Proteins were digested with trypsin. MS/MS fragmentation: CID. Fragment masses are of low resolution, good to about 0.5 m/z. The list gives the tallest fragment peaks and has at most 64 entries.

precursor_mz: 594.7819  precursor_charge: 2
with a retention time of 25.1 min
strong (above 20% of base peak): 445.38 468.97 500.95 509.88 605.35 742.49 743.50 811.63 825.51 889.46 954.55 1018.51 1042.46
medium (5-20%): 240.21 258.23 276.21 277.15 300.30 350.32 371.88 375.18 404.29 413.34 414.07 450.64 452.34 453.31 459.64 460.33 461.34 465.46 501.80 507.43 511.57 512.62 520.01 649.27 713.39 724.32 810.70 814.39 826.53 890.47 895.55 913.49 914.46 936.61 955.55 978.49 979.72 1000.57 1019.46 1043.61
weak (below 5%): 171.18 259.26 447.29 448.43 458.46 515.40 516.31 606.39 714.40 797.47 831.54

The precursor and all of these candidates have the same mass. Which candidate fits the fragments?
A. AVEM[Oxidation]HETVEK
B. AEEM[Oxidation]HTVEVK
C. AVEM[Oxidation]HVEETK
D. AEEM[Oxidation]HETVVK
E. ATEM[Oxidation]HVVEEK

AVEM[Oxidation]HETVEK, choice A. How many b and y ions match? 16 for A, 3 for B, 11 for C, 3 for D and 3 for E.

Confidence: 0.99
Assigned peaks: 171.18 [b2+] | 258.23 [y2-H2O+] | 276.21 [y2+] | 300.30 [b3+] | 371.88 [y6++] | 375.18 [y3+] | 445.38 [y7++] | 447.29 [b4+] | 500.95 [y8-H2O++] | 509.88 [y8++] | 605.35 [y5+] | 606.39 [y5+ isotope] | 713.39 [b6+] | 714.40 [b6+ isotope] | 724.32 [y6-H2O+] | 742.49 [y6+] | 743.50 [y6+ isotope] | 814.39 [b7+] | 889.46 [y7+] | 890.47 [y7+ isotope] | 913.49 [b8+] | 914.46 [b8+ isotope] | 1000.57 [y8-H2O+] | 1018.51 [y8+] | 1019.46 [y8+ isotope] | 1042.46 [b9+] | 1043.61 [b9+ isotope]